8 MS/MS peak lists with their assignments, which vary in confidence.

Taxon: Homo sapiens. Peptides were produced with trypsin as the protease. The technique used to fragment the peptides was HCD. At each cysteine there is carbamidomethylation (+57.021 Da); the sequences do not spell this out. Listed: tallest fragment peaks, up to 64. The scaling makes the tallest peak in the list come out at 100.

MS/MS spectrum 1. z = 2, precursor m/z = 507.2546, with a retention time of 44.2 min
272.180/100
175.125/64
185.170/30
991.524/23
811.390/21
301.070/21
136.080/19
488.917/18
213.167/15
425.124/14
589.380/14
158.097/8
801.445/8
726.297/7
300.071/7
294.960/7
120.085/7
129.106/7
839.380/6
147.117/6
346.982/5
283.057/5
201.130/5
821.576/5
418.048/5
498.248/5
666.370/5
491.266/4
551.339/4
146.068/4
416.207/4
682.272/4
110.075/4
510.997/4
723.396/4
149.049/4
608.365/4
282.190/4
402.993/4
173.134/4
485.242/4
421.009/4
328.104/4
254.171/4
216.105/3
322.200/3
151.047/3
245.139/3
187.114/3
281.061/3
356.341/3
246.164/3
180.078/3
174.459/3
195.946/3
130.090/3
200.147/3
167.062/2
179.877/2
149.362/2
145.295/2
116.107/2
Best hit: (carb)-MIHSVMPR (40%)
Ions assigned:
m/z 839.380: b7
m/z 811.390: a7
m/z 498.248: precursor-H2O++

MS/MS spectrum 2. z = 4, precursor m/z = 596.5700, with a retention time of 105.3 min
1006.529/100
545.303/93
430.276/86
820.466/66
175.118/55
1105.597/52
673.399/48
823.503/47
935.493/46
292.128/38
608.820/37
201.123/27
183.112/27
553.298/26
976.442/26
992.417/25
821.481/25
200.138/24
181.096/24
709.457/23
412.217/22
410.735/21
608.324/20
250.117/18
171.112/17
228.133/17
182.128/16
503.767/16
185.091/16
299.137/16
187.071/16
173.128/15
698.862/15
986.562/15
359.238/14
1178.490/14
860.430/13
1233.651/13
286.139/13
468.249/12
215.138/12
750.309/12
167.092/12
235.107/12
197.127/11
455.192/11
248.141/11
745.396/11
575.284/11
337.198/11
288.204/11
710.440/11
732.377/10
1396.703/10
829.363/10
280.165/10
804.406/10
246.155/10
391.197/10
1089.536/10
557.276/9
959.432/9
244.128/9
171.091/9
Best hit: LGIKPSINYYQVADFKDALAR isolated at M+1 (90%)
Ions assigned:
m/z 175.118: y1
m/z 246.155: y2
m/z 359.238: y3
m/z 430.276: y4
m/z 545.303: y5
m/z 673.399: y6
m/z 337.198: y6++
m/z 820.466: y7
m/z 410.735: y7++
m/z 935.493: y8
m/z 468.249: y8++
m/z 1006.529: y9
m/z 503.767: y9++
m/z 1105.597: y10
m/z 553.298: y10++
m/z 1233.651: y11
m/z 698.862: y12++
m/z 171.112: b2
m/z 709.457: b7
m/z 823.503: b8
m/z 986.562: b9
m/z 608.324: y11-H2O++
m/z 608.820: y11-NH3++
m/z 173.128: int. SI-CO
m/z 183.112: int. SI-H2O
m/z 185.091: int. PS
m/z 187.071: int. AD
m/z 200.138: int. IN-CO
m/z 201.123: int. SI
m/z 228.133: int. IN
m/z 244.128: int. KD
m/z 286.139: int. VAD
m/z 292.128: int. YQ
m/z 391.197: int. INY
m/z 412.217: int. PSIN
m/z 455.192: int. YYQ
m/z 575.284: int. PSINY

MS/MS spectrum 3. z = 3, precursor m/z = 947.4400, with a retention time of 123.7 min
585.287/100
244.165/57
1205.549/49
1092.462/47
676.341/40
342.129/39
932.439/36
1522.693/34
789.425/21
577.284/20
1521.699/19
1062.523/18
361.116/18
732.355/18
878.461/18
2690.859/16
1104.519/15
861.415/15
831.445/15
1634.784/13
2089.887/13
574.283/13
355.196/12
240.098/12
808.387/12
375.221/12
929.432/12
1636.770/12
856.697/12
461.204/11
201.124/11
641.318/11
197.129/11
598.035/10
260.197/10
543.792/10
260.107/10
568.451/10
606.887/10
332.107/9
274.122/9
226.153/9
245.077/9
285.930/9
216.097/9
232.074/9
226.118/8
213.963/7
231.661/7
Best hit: LYYHVLGTDQSEDILCAEFPDEPK isolated at M+1 (85%)
Ions assigned:
m/z 244.165: y2
m/z 585.287: y5
m/z 732.355: y6
m/z 861.415: y7
m/z 932.439: y8
m/z 1092.462: y9
m/z 1205.549: y10
m/z 577.284: b4
m/z 676.341: b5
m/z 789.425: b6
m/z 1062.523: b9
m/z 1521.699: b13
m/z 1634.784: b14
m/z 226.153: y2-H2O
m/z 355.196: y3-H2O
m/z 216.097: int. QS
m/z 232.074: int. CA
m/z 245.077: int. ED
m/z 274.122: int. LC
m/z 332.107: int. SED
m/z 342.129: int. PDE
m/z 361.116: int. CAE
m/z 1522.693: b13 isotope

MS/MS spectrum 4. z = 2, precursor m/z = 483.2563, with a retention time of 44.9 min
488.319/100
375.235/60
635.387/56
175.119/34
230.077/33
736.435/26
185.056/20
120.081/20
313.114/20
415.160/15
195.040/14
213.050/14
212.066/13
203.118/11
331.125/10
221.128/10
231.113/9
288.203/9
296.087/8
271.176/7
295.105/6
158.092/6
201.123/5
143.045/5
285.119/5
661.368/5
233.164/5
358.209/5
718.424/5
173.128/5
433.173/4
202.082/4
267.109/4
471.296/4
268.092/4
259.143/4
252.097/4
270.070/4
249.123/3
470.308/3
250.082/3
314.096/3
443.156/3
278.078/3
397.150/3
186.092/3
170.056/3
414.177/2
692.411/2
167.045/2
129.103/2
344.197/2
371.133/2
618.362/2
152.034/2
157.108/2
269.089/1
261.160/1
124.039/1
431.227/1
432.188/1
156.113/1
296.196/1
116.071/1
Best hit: N(deam)NTFLSLR (90%) or NN(deam)TFLSLR (5%)
The site of the modification is ambiguous.
Ions assigned (best match):
m/z 175.119: y1
m/z 288.203: y2
m/z 375.235: y3
m/z 488.319: y4
m/z 635.387: y5
m/z 736.435: y6
m/z 230.077: b2
m/z 331.125: b3
m/z 157.108: y1-H2O
m/z 158.092: y1-NH3
m/z 271.176: y2-NH3
m/z 358.209: y3-NH3
m/z 470.308: y4-H2O
m/z 471.296: y4-NH3
m/z 618.362: y5-NH3
m/z 718.424: y6-H2O
m/z 212.066: b2-H2O
m/z 213.050: b2-NH3
m/z 313.114: b3-H2O
m/z 314.096: b3-NH3
m/z 202.082: a2
m/z 173.128: int. LS-CO
m/z 201.123: int. LS
m/z 221.128: int. TF-CO
m/z 231.113: int. TF-H2O
m/z 233.164: int. FL-CO
m/z 249.123: int. TF
m/z 261.160: int. FL
m/z 120.081: imm(F)

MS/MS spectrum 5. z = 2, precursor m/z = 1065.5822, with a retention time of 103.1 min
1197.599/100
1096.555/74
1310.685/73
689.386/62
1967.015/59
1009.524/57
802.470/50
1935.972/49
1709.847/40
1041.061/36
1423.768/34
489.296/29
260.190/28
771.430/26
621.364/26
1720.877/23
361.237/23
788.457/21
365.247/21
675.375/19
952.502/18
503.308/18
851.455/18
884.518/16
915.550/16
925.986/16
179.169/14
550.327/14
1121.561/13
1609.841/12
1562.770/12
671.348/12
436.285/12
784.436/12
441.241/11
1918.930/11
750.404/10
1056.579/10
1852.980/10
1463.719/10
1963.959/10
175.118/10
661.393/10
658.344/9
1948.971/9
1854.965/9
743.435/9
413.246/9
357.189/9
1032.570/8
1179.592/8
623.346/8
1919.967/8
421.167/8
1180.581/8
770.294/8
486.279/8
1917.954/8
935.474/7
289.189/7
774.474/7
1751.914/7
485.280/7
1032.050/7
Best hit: PPILGQTILTQWM(ox)MFPLK (35%) or PPILGQTILTQWMM(ox)FPLK (25%)
The site of the modification is ambiguous.
Ions assigned (best match):
m/z 1197.599: y9
m/z 1310.685: y10
m/z 1423.768: y11
m/z 1709.847: y14
m/z 1179.592: y9-H2O
m/z 689.386: b7-H2O
m/z 802.470: b8-H2O
m/z 915.550: b9-H2O
m/z 1609.841: b14-NH3
m/z 1852.980: b16-H2O
m/z 1967.015: b17-NH3
m/z 1056.579: precursor-H2O++

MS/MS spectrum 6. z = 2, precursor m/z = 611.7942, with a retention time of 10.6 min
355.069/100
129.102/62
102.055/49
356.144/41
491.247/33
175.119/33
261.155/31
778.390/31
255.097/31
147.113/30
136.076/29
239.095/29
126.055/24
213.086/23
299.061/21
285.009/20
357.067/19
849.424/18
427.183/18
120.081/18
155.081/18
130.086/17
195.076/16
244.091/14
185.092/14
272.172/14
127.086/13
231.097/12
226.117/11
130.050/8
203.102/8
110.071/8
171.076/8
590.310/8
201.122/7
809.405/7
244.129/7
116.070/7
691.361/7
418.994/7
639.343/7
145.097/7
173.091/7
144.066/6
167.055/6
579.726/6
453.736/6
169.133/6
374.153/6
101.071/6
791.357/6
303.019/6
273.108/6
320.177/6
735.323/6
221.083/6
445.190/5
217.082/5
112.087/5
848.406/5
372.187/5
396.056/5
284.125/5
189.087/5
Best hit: (ac)-TETASTVTENK (99%)
Ions assigned:
m/z 147.113: y1
m/z 261.155: y2
m/z 491.247: y4
m/z 590.310: y5
m/z 691.361: y6
m/z 778.390: y7
m/z 849.424: y8
m/z 144.066: b1
m/z 273.108: b2
m/z 374.153: b3
m/z 445.190: b4
m/z 129.102: y1-H2O
m/z 130.086: y1-NH3
m/z 244.129: y2-NH3
m/z 372.187: y3-H2O
m/z 255.097: b2-H2O
m/z 356.144: b3-H2O
m/z 427.183: b4-H2O
m/z 116.070: a1
m/z 102.055: imm(E)

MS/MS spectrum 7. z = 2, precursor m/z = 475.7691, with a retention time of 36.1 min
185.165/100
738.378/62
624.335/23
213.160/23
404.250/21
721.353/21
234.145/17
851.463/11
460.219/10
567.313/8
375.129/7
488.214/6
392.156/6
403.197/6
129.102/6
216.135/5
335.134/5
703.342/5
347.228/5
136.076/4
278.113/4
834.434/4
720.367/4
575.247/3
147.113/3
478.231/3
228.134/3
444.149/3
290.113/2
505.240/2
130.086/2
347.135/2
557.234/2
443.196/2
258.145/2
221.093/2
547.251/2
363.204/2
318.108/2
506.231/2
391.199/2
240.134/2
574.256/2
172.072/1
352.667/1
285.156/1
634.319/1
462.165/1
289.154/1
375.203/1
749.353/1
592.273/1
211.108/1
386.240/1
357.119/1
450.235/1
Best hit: VLNGYGLSK (99%)
Ions assigned:
m/z 147.113: y1
m/z 234.145: y2
m/z 347.228: y3
m/z 404.250: y4
m/z 567.313: y5
m/z 624.335: y6
m/z 738.378: y7
m/z 851.463: y8
m/z 213.160: b2
m/z 129.102: y1-H2O
m/z 130.086: y1-NH3
m/z 216.135: y2-H2O
m/z 386.240: y4-H2O
m/z 720.367: y7-H2O
m/z 721.353: y7-NH3
m/z 834.434: y8-NH3
m/z 185.165: a2
m/z 172.072: int. NG
m/z 221.093: int. GY
m/z 228.134: int. LN
m/z 240.134: int. GLS-H2O
m/z 258.145: int. GLS
m/z 278.113: int. GYG
m/z 285.156: int. LNG
m/z 335.134: int. NGY
m/z 391.199: int. GYGL
m/z 392.156: int. NGYG
m/z 136.076: imm(Y)

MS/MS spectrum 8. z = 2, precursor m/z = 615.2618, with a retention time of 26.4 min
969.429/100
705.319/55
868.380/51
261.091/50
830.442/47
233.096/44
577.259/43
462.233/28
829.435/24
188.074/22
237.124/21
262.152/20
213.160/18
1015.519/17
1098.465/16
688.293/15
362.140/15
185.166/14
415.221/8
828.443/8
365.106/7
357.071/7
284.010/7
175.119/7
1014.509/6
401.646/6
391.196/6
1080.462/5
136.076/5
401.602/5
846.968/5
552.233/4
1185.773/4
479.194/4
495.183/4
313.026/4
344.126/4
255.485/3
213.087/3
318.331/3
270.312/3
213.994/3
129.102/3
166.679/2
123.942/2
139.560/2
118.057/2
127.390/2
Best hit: MQ(deam)TYQDAESR (99%)
Ions assigned:
m/z 175.119: y1
m/z 262.152: y2
m/z 391.196: y3
m/z 462.233: y4
m/z 577.259: y5
m/z 705.319: y6
m/z 868.380: y7
m/z 969.429: y8
m/z 1098.465: y9
m/z 261.091: b2
m/z 362.140: b3
m/z 688.293: y6-NH3
m/z 1080.462: y9-H2O
m/z 344.126: b3-H2O
m/z 233.096: a2
m/z 136.076: imm(Y)